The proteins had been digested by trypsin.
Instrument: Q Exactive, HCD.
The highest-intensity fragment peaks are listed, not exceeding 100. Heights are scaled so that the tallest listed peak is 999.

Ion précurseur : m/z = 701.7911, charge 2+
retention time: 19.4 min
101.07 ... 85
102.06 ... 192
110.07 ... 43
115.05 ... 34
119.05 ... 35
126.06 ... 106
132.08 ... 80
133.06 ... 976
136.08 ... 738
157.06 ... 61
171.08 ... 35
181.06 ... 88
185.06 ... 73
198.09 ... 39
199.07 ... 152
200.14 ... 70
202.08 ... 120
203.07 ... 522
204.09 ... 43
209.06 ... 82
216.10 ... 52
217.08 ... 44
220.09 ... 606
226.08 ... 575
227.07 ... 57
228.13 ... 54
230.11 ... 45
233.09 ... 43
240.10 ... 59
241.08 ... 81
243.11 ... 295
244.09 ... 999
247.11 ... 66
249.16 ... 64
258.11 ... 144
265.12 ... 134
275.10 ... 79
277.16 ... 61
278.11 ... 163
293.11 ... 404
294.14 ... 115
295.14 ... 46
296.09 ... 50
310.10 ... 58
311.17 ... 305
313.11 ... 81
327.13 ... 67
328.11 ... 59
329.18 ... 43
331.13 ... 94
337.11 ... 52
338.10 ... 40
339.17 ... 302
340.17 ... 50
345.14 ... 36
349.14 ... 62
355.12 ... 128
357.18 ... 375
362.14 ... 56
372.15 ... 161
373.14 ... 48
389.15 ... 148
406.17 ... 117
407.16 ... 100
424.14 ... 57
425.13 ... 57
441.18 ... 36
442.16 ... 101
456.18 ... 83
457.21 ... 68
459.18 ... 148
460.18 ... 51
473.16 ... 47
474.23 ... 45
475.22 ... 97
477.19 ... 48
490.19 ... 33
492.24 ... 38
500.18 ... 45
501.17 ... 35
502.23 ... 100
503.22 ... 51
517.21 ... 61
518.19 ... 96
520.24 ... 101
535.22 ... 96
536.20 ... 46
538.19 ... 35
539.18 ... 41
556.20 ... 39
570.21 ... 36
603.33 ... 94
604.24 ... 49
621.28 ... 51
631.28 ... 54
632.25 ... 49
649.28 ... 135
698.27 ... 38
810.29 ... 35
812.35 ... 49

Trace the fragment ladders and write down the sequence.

Given a precursor m/z of 701.7911 and a charge of 2+, the neutral mass equals 1401.568 Da.

Take water plus a proton (19.018) as the start and read the y series from the C-terminus:
y1 133.06: +114.04 = N
y2 220.09: +87.03 = S
y3 349.14: +129.05 = E
y4 477.19: +128.05 = Q
Last y ion to MH+: 925.38 = a gap, not read here

b-ion ladder, read starting at the N-terminus, from a single proton (1.007):
b2 244.09: +243.08 = a gap that fits D + Q, or E + N, or G + W (order open)
b3 357.18: +113.09 = L/I
b4 520.24: +163.06 = Y
b5 649.28: +129.04 = E
b6 812.35: +163.07 = Y

Given the precursor mass, the b ion at 812.35 and the y ion at 477.19 break bonds that are 114.04 apart: N

That gives (243.08 Da)LYEYNQESN; these steps do not settle the rest. Read L as L or I.

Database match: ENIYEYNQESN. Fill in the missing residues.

243.08 Da is EN, whose residues add up to 243.086.
Calculated mass 1401.568 Da; observed 1401.568 Da.

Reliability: 99%
Annotated peaks:
m/z 101.07: imm(Q)
m/z 102.06: a1
m/z 115.05: y1-H2O
m/z 133.06: y1
m/z 136.08: imm(Y)
m/z 199.07: int(ES-H2O)
m/z 200.14: int(NI-CO)
m/z 202.08: y2-H2O
m/z 203.07: y2-NH3
m/z 216.10: a2
m/z 217.08: int(ES)
m/z 220.09: y2
m/z 226.08: b2-H2O
m/z 227.07: b2-NH3
m/z 228.13: int(NI)
m/z 230.11: int(QE-CO)
m/z 240.10: int(QE-H2O)
m/z 243.11: int(NQ)
m/z 244.09: b2
m/z 249.16: int(IY-CO)
m/z 258.11: int(QE)
m/z 265.12: int(YE-CO)
m/z 275.10: int(YE-H2O)
m/z 277.16: int(IY)
m/z 278.11: int(YN)
m/z 293.11: int(YE)
m/z 327.13: int(QES-H2O)
m/z 329.18: a3
m/z 331.13: y3-H2O
m/z 339.17: b3-H2O
m/z 345.14: int(QES)
m/z 349.14: y3
m/z 357.18: b3
m/z 372.15: int(NQE)
m/z 389.15: int(EYN-H2O)
m/z 407.16: int(EYN)
m/z 456.18: int(YEY)
m/z 459.18: y4-H2O
m/z 477.19: y4
m/z 492.24: a4
m/z 502.23: b4-H2O
m/z 503.22: b4-NH3
m/z 520.24: b4
m/z 535.22: int(EYNQ)
m/z 621.28: a5
m/z 631.28: b5-H2O
m/z 632.25: b5-NH3
m/z 649.28: b5
m/z 812.35: b6